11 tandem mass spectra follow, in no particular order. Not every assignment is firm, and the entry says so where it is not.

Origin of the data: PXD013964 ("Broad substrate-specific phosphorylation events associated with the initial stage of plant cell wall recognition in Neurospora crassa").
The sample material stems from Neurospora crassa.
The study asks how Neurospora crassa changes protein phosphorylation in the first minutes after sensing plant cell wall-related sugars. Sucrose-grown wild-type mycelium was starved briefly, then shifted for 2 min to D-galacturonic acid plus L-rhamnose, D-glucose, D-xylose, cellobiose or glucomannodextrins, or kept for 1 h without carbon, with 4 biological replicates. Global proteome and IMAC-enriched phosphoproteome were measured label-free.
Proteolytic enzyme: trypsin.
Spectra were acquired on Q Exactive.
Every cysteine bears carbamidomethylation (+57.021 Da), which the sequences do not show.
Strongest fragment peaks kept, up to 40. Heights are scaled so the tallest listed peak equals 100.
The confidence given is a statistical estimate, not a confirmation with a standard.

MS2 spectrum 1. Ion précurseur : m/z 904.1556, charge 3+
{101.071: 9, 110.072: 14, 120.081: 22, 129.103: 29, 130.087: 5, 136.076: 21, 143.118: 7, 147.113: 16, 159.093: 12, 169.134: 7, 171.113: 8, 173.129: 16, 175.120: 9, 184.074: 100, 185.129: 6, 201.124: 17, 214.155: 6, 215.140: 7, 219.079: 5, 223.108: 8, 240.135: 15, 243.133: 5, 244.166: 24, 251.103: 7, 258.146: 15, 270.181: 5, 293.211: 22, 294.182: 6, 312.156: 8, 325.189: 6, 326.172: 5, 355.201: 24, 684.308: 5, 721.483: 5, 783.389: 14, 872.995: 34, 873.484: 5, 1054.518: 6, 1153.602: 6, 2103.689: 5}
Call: GLSIPDKEVDVIDDTLALLESLEPK via the M+1 peak
Probability: 60%
Peaks accounted for: y_1-H2O+ at 129.103; y_1-NH3+ at 130.087; a_2+ at 143.118; y_1+ at 147.113; b_2+ at 171.113; b_3-H2O+ at 240.135; y_2+ at 244.166; b_3+ at 258.146; internal IPD at 326.172; y_3-H2O+ at 355.201; b_11+ at 1153.602

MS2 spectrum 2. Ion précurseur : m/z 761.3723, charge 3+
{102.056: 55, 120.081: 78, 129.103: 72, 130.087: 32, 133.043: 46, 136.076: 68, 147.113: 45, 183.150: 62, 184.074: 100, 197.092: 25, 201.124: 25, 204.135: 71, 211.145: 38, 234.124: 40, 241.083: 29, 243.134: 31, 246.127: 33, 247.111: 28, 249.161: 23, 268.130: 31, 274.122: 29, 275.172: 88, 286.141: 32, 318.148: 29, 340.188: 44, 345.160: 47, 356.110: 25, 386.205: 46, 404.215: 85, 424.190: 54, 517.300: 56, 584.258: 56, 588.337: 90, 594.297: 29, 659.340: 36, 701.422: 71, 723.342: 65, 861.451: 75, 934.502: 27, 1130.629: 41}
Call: LYM[+15.9949]VAEPLEEDLCLAIEAGK via the M+2 peak
Probability: 99%
Modifications: oxidation on M3
Share of listed intensity explained: 77%
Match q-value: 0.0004
Organism: Neurospora crassa
Order not shown by the fragments: L1-M3, V4-A5, P7-L12
Peaks accounted for: immonium E at 102.056; y_1-H2O+ at 129.103; y_1-NH3+ at 130.087; immonium C(cam) at 133.043; immonium Y at 136.076; y_1+ at 147.113; internal PL-CO at 183.150; y_2+ at 204.135; internal PL at 211.145; internal LE at 243.134; internal LC-CO at 246.127; internal M[+15.9949]V at 247.111; a_2+ at 249.161; internal LC at 274.122; y_3+ at 275.172; internal M[+15.9949]VA at 318.148; internal EPL at 340.188; internal CLA at 345.160; y_4-H2O+ at 386.205; y_4+ at 404.215; b_3+ at 424.190; y_5+ at 517.300; internal PLEED at 584.258; y_6+ at 588.337; b_5+ at 594.297; b_6-CH4SO+ at 659.340; y_7+ at 701.422; b_6+ at 723.342; y_8+ at 861.451

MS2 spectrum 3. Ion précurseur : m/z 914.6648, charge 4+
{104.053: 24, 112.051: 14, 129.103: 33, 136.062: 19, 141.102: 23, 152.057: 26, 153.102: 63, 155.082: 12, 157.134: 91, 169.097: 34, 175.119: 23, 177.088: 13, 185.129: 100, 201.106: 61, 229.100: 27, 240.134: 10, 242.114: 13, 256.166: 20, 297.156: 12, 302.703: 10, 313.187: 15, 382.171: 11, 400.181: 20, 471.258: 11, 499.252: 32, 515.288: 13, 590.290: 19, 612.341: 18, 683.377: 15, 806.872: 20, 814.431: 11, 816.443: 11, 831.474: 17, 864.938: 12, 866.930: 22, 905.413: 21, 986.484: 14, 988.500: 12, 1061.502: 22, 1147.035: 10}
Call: AIAPMPGSS[+79.9663]AVIAPSKSAGTS[+79.9663]PTESHGVSNNPSSGSR via the M+2 peak
Probability: 10%
Alternatives: AIAPMPGS[+79.9663]SAVIAPSKSAGTS[+79.9663]PTESHGVSNNPSSGSR via the M+2 peak (prob. 10%); AIAPMPGSSAVIAPS[+79.9663]KSAGTS[+79.9663]PTESHGVSNNPSSGSR via the M+2 peak (prob. 5%); AIAPMPGSSAVIAPSKS[+79.9663]AGTS[+79.9663]PTESHGVSNNPSSGSR via the M+2 peak (prob. 5%)
Peaks accounted for (first sequence): immonium M at 104.053; a_2+ at 157.134; y_1+ at 175.119; b_2+ at 185.129; internal PGS at 242.114; b_3+ at 256.166; internal PSK at 313.187; internal PSKSA at 471.258; y_6+ at 590.290; y_16++ at 806.872; y_9+ at 905.413; y_11+ at 1061.502

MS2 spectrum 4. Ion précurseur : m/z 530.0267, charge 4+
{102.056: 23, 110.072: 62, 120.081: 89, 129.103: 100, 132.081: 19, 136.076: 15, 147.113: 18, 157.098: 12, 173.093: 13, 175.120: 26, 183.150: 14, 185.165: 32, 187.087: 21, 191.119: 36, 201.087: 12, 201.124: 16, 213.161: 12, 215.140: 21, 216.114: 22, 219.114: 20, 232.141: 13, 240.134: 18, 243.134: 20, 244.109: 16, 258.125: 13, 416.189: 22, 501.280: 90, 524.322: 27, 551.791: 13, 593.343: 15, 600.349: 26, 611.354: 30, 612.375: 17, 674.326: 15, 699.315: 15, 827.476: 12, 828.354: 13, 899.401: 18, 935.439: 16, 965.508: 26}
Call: KPINASLEAEKNFFENHK via the M+1 peak
Probability: 90%
Modifications: none
Share of listed intensity explained: 39%
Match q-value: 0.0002
Organism: Neurospora crassa
Order not shown by the fragments: K1-A5, L7-K11, N12-F13, F14-H17
Peaks accounted for: immonium E at 102.056; immonium H at 110.072; immonium F at 120.081; y_1-H2O+ at 129.103; y_1+ at 147.113; b_5+ at 524.322; b_6-H2O+ at 593.343; b_6+ at 611.354; y_5+ at 674.326; y_7+ at 935.439

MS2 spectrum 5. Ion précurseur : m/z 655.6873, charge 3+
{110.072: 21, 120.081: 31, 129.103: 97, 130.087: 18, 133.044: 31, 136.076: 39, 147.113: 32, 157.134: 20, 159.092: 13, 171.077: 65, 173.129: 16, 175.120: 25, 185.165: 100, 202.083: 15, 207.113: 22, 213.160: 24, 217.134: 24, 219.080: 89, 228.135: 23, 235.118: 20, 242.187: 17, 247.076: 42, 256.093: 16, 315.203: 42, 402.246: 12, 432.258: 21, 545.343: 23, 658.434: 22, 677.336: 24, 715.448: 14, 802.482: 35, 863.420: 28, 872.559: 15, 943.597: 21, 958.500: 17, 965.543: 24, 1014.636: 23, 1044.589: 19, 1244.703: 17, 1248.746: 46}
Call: VIGTDYASLFSRPLEPAK via the M+1 peak
Probability: 90%
Modifications: none
Share of listed intensity explained: 36%
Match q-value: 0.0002
Organism: Neurospora crassa
Order not shown by the fragments: V1-I2, G3-A7, S8-L9, F10-E15, P16-A17
Peaks accounted for: immonium F at 120.081; y_1-H2O+ at 129.103; y_1-NH3+ at 130.087; immonium Y at 136.076; y_1+ at 147.113; a_2+ at 185.165; b_2+ at 213.160; a_3+ at 242.187; y_3+ at 315.203; y_9+ at 1044.589; y_11+ at 1244.703

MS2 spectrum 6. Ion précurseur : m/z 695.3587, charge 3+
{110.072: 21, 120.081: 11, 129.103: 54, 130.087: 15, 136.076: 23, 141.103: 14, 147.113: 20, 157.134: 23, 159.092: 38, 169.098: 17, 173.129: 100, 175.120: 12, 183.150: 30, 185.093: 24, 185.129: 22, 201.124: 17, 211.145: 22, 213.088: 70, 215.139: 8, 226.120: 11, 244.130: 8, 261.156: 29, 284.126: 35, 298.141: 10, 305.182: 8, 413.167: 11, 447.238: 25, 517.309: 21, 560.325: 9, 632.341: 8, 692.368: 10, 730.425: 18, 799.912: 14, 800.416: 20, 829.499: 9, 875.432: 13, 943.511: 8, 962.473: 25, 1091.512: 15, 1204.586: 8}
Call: SLPDAPAEDNDKVGLIWNK via the M+2 peak
Probability: 90%
Modifications: none
Share of listed intensity explained: 51%
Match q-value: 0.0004
Organism: Neurospora crassa
Order not shown by the fragments: S1-L2, P3-A5, P6-K12, G14-L15
Peaks accounted for: y_1-H2O+ at 129.103; y_1-NH3+ at 130.087; y_1+ at 147.113; immonium W at 159.092; a_2+ at 173.129; b_2+ at 201.124; y_2-NH3+ at 244.130; y_2+ at 261.156; internal PDA at 284.126; internal PAE at 298.141; internal PAED at 413.167; y_3+ at 447.238; y_4+ at 560.325; y_6+ at 730.425; y_14++ at 799.912; y_14++ isotope at 800.416; y_7+ at 829.499

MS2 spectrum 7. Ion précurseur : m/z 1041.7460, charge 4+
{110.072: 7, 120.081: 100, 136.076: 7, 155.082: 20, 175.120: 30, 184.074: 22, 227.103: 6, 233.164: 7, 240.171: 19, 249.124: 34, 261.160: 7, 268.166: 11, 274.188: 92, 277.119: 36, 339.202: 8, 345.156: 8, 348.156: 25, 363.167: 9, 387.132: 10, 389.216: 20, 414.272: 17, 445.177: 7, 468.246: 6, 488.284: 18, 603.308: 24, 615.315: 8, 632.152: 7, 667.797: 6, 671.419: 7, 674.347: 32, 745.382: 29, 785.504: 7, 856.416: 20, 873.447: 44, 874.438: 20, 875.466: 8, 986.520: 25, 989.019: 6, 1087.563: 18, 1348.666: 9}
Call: FEAPECLFQPHLVDCDQPGIAEFLFNTIQAADVDVR via the M+2 peak
Probability: 65%
Alternatives: FEAPECLFQPHLVDCDQPGIAEFLFN[+0.9840]TIQAADVDVR via the M+1 peak (prob. 10%); FEAPECLFQ[+0.9840]PHLVDCDQPGIAEFLFNTIQAADVDVR via the M+1 peak (prob. 5%); FEAPECLFQPHLVDCDQ[+0.9840]PGIAEFLFNTIQAADVDVR via the M+1 peak (prob. 5%)
Organism: Neurospora crassa
Peaks accounted for (first sequence): immonium H at 110.072; immonium F at 120.081; internal PG at 155.082; y_1+ at 175.120; internal PE at 227.103; internal LF-CO at 233.164; a_2+ at 249.124; internal LF at 261.160; internal PGI at 268.166; y_2+ at 274.188; b_2+ at 277.119; internal PGIA at 339.202; internal FNT-H2O at 345.156; b_3+ at 348.156; internal FNT at 363.167; internal PEC at 387.132; y_3+ at 389.216; internal PGIAE at 468.246; y_4+ at 488.284; y_5+ at 603.308; internal PGIAEF at 615.315; y_6+ at 674.347; y_7+ at 745.382; y_8-NH3+ at 856.416; y_8+ at 873.447; y_9+ at 986.520; y_10+ at 1087.563; y_12+ at 1348.666

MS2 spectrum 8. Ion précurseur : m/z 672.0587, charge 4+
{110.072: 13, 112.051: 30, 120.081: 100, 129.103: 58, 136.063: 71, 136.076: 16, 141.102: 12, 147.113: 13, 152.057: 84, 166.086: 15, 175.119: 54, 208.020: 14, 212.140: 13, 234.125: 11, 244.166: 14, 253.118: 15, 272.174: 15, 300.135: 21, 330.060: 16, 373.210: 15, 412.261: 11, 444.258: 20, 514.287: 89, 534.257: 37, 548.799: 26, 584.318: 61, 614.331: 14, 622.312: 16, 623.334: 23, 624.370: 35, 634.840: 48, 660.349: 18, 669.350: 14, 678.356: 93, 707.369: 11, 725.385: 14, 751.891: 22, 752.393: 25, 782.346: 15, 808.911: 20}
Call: KTSIS[+79.9663]ANTSNFSTAS[+79.9663]PATASRPATR via the M+1 peak
Probability: 35%
Alternatives: KTS[+79.9663]ISANTSNFSTAS[+79.9663]PATASRPATR via the M+1 peak (prob. 30%); KT[+79.9663]SISANTSNFSTAS[+79.9663]PATASRPATR via the M+1 peak (prob. 15%)
Organism: Neurospora crassa
Peaks accounted for (first sequence): immonium F at 120.081; y_1+ at 175.119; b_2-H2O+ at 212.140; b_4-H2O+ at 412.261; y_4+ at 444.258; y_10++ at 514.287; y_15+++ at 534.257; y_11-H3PO4++ at 548.799; y_12-H3PO4++ at 584.318; y_13-H3PO4++ at 634.840; y_14-H3PO4++ at 678.356; y_15-H3PO4++ at 751.891; y_15-H3PO4++ isotope at 752.393; b_7+ at 782.346; y_16-H3PO4++ at 808.911

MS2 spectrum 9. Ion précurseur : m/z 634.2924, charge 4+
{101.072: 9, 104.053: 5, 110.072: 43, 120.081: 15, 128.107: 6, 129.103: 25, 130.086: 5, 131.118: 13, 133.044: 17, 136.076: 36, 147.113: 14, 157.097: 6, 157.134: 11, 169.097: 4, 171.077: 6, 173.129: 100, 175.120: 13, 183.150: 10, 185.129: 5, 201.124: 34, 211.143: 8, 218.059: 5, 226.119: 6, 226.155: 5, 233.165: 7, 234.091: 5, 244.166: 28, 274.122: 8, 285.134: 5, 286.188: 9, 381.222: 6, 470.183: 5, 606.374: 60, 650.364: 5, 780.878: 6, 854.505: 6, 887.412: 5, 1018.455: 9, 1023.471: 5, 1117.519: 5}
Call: SLLCTMTGHNHYVMCAQFHPK via the M+2 peak
Probability: 85%
Modifications: only the fixed ones
Share of listed intensity explained: 65%
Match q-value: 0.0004
Organism: Neurospora crassa
Order not shown by the fragments: S1-L2, L3-Y12, C15-F18
Peaks accounted for: immonium Q at 101.072; immonium M at 104.053; immonium H at 110.072; immonium F at 120.081; y_1-H2O+ at 129.103; y_1-NH3+ at 130.086; immonium C(cam) at 133.044; immonium Y at 136.076; y_1+ at 147.113; a_2+ at 173.129; b_2+ at 201.124; y_2-H2O+ at 226.155; y_2+ at 244.166; internal LC at 274.122; internal FH at 285.134; y_3+ at 381.222; y_7+ at 887.412; y_8+ at 1018.455; y_9+ at 1117.519

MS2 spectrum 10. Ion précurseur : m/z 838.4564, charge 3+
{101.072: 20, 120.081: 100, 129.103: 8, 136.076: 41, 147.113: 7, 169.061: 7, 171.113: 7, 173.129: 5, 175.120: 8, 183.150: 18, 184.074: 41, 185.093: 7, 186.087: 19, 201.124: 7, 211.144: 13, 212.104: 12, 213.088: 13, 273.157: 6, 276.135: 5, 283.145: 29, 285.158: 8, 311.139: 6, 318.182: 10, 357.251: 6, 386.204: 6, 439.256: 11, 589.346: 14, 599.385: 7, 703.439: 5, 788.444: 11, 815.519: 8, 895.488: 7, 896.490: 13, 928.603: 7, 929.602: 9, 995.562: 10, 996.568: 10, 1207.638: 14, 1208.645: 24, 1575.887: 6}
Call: YFQTVGQIPILDYFLDKNPIK via the M+1 peak
Probability: 70%
Peaks accounted for: immonium Q at 101.072; immonium F at 120.081; y_1-H2O+ at 129.103; immonium Y at 136.076; y_1+ at 147.113; a_2+ at 283.145; internal VGQ at 285.158; b_2+ at 311.139; y_3+ at 357.251; internal QTVG at 386.204; internal PILD at 439.256; y_5+ at 599.385; y_13++ at 788.444; y_13+ at 1575.887

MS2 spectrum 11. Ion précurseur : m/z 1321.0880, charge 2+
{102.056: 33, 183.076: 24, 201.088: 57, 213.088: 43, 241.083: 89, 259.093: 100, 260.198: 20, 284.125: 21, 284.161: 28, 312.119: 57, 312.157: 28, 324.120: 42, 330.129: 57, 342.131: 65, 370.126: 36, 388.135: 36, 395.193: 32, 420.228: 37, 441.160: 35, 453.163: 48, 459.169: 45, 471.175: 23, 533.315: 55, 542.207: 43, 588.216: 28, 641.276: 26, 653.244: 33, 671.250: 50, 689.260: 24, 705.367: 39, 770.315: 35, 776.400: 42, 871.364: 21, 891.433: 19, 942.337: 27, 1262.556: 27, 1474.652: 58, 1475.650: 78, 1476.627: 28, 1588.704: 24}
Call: EAEEETVTYLPDNQEDAGDLCLK via the M+2 peak
Probability: 95%
Modifications: only the fixed ones
Share of listed intensity explained: 71%
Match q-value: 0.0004
Organism: Neurospora crassa
Order not shown by the fragments: E1-A2, V7-L10, D12-E15, G18-D19, L22-K23
Peaks accounted for: a_1+ at 102.056; b_2-H2O+ at 183.076; b_2+ at 201.088; internal PD at 213.088; internal EE-H2O at 241.083; internal EE at 259.093; y_2+ at 260.198; b_3-H2O+ at 312.119; b_3+ at 330.129; internal EEE-H2O at 370.126; internal EEE at 388.135; y_3+ at 420.228; b_4-H2O+ at 441.160; b_4+ at 459.169; y_4+ at 533.315; b_5+ at 588.216; b_6-H2O+ at 671.250; b_6+ at 689.260; y_6+ at 705.367; b_7-H2O+ at 770.315; y_7+ at 776.400; b_8-H2O+ at 871.364; y_8+ at 891.433; b_11+ at 1262.556; y_13+ at 1474.652; y_13+ isotope at 1475.650